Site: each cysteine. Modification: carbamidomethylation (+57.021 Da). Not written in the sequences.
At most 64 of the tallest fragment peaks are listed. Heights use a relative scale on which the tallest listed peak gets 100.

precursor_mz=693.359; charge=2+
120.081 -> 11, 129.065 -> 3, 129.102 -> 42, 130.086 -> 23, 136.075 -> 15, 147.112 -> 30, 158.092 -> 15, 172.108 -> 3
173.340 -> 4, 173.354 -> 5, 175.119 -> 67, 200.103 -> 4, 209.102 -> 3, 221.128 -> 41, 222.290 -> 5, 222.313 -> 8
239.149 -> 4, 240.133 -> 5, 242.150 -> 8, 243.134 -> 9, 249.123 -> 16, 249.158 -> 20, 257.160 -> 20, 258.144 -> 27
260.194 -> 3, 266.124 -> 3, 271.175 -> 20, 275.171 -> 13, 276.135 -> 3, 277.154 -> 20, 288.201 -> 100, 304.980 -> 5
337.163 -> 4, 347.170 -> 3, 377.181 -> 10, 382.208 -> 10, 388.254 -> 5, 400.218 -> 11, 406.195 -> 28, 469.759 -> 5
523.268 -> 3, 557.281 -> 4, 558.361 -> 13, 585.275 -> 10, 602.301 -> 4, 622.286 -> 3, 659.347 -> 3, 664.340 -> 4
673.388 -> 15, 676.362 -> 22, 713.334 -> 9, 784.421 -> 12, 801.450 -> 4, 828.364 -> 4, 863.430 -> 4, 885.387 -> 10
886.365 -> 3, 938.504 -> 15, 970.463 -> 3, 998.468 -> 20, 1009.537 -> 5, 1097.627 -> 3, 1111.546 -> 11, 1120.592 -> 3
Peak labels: 129.102 -> y1-H2O, 221.128 -> a2, 147.112 -> y1, 258.144 -> y2-NH3, 130.086 -> y1-NH3, 257.160 -> y2-H2O, 998.468 -> b9, 249.123 -> b2, 938.504 -> y8, 673.388 -> y6, 558.361 -> y5, 275.171 -> y2, 784.421 -> y7-NH3, 120.081 -> imm. F, 1111.546 -> b10, 585.275 -> b5, 377.181 -> b3, 885.387 -> b8, 713.334 -> b6, 388.254 -> y3, 1009.537 -> y9, 469.759 -> y8(2+), 828.364 -> b7, 801.450 -> y7, 337.163 -> int(QAH), 557.281 -> a5, 347.170 -> int(FQA)
Plausible peptides:
1. TFQAHQN[Deamidated]GLLQK	99%
Formula: C61H96N18O19 | Calculated monoisotopic mass: 1384.7099 Da | Matched intensity: 47% | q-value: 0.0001 | Protein's organism: Mus musculus | Neutral mass: 1384.703 Da

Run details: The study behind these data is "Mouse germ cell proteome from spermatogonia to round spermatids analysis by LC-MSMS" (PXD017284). Material from Mus musculus was analysed. Conditions of this sample: material: male germ cells; fraction: fraction 2. The protease here was trypsin. MS/MS on Q Exactive HF, fragmentation by HCD.